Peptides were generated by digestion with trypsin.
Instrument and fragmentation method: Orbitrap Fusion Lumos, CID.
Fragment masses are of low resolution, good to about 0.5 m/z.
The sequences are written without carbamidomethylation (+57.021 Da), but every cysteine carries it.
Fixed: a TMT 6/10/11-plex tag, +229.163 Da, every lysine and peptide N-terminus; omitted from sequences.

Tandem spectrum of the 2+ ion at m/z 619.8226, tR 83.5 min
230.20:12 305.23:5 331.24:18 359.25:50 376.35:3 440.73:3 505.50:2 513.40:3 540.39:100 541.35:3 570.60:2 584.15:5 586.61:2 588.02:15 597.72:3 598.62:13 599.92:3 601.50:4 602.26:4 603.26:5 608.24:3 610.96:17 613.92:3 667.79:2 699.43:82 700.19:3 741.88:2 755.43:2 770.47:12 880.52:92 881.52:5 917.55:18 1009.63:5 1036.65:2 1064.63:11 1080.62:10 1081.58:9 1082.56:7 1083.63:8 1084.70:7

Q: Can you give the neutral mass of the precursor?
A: 1237.631 Da [(m/z − 1.00728) × 2].

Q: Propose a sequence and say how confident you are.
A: EPGADAFFR [very strong, 99%]

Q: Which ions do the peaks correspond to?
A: 305.23 y2-NH3, 331.24 a1, 359.25 b1, 440.73 y8++, 513.40 b3, 540.39 y4, 541.35 y4 13C, 610.96 parent-H2O++, 699.43 b5, 770.47 b6, 880.52 y8, 881.52 y8 13C, 917.55 b7, 1036.65 a8, 1064.63 b8

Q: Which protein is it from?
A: Zinc finger and BTB domain-containing protein 40 (ZBTB40, Q9NUA8), residues 557 to 565.

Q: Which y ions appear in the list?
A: y4 and y8.

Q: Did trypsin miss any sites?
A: Zero missed sites.

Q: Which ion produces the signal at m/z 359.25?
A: m/z 359.25, ion b1, the first residue (E), charge 1+.